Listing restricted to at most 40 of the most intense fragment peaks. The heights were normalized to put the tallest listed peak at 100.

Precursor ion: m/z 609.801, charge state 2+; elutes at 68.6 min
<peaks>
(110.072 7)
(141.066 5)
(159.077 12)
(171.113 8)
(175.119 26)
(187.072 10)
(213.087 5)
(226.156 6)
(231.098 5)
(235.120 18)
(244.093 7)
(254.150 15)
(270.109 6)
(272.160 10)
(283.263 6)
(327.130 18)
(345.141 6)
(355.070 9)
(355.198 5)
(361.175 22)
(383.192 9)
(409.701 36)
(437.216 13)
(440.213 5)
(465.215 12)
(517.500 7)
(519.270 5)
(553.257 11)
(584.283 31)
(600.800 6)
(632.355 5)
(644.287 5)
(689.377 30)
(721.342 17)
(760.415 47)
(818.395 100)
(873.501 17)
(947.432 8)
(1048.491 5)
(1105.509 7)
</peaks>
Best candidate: LGTEPHFFDR 0.99
Intensity explained: 68%
Cleavages seen: 8 of 9
Source protein: Heparan sulfate glucosamine 3-O-sulfotransferase 2 (HS3ST2, Q9Y278)
Residues: 143-152
Species: Homo sapiens
Precursor neutral mass: 1217.587 Da
Ions assigned:
<peaks>
(110.072 7) <imm(H)>
(141.066 5) <int. GT-18>
(159.077 12) <int. GT>
(171.113 8) <b2>
(175.119 26) <y1>
(187.072 10) <none>
(213.087 5) <int. TE-18>
(226.156 6) <none>
(231.098 5) <int. TE>
(235.120 18) <int. PH>
(244.093 7) <none>
(254.150 15) <b3-18>
(270.109 6) <none>
(272.160 10) <b3>
(283.263 6) <none>
(327.130 18) <none>
(345.141 6) <none>
(355.070 9) <none>
(355.198 5) <none>
(361.175 22) <y5^2>
(383.192 9) <b4-18>
(409.701 36) <y6^2>
(437.216 13) <y3>
(440.213 5) <none>
(465.215 12) <y7-18^2>
(517.500 7) <none>
(519.270 5) <none>
(553.257 11) <y9^2>
(584.283 31) <y4>
(600.800 6) <precursor-18^2>
(632.355 5) <none>
(644.287 5) <int. PHFFD>
(689.377 30) <none>
(721.342 17) <y5>
(760.415 47) <none>
(818.395 100) <y6>
(873.501 17) <none>
(947.432 8) <y7>
(1048.491 5) <y8>
(1105.509 7) <y9>
</peaks>

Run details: This sample is of Homo sapiens origin. Fragmentation used: HCD.